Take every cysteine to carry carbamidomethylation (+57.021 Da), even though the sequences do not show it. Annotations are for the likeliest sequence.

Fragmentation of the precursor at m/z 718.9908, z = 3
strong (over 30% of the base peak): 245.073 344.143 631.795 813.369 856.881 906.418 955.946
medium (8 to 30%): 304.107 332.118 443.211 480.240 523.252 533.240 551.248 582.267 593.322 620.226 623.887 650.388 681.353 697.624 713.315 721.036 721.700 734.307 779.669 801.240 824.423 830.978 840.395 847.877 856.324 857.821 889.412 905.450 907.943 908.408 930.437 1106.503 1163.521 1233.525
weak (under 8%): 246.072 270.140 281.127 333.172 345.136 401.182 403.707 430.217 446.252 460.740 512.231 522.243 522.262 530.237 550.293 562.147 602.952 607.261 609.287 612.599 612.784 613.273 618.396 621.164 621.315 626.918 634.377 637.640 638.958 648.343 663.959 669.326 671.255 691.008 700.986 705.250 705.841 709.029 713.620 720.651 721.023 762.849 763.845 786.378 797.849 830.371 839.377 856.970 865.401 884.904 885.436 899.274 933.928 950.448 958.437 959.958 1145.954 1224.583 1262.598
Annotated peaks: 856.881 is y16++, 906.418 is y17++, 344.143 is b3, 813.369 is y15++, 245.073 is b2, 955.946 is y18++, 631.795 is y12++, 1163.521 is y11, 480.240 is y4, 582.267 is y11++, 443.211 is b4, 1106.503 is y10, 713.315 is p-NH3+++, 593.322 is y5, 847.877 is y16-H2O++, 1233.525 is b12-H2O, 512.231 is b5-H2O, 1262.598 is y12, 613.273 is b6-H2O, 637.640 is y18+++, 530.237 is b5, 762.849 is y14++, 333.172 is y3
Top candidate: DEVVSTDFVGDSHSSIFDAK
Conf.: secure, 99%
Mods: none
Precursor mass error: -11.5 ppm
Bond coverage: 11 of 19
Observed mass: 2153.951 Da
Termini: one end was not made by the enzyme

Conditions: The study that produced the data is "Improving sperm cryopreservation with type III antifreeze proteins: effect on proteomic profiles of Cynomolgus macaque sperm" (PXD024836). The sample: organism: Macaca fascicularis; material: sperm. The digesting enzyme was trypsin. Recorded on timsTOF Pro.